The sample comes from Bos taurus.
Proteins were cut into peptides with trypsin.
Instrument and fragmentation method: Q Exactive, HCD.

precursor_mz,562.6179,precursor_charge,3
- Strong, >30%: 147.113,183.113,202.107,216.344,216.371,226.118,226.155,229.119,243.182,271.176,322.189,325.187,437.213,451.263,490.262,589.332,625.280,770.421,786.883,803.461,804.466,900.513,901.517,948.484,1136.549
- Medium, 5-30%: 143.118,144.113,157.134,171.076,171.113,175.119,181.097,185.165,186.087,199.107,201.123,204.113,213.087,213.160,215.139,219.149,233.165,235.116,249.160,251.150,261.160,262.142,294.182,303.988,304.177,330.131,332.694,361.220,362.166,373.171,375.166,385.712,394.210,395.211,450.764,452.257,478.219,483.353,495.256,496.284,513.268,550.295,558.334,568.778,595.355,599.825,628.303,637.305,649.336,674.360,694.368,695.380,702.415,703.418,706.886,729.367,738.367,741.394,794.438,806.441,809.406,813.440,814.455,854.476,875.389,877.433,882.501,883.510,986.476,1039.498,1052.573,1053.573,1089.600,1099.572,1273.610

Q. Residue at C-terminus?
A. Lysine (K)

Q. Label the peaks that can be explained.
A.
147.113  y(1)
201.123  a(2)
229.119  b(2)
262.142  y(2)
322.189  int AIH
373.171  y(3)-H2O
437.213  int DAIH
478.219  y(4)
550.295  b(5)
568.778  y(10)++
625.280  y(5)
628.303  y(11)-H2O++
637.305  y(11)++
729.367  y(13)++
738.367  y(6)
786.883  y(14)++
809.406  y(7)
948.484  b(9)
1039.498  y(9)
1136.549  y(10)
1273.610  y(11)

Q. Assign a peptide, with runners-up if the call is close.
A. LDAIHPTEAIFSEDK (very high, 99%)

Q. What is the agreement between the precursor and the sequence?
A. Theory gives m/z 562.6175; the error is then +0.6 ppm.

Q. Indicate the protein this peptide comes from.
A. HMG box transcription factor BBX (BBX, F1MYS0), residues 778 to 792.

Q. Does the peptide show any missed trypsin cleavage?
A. Count: 0.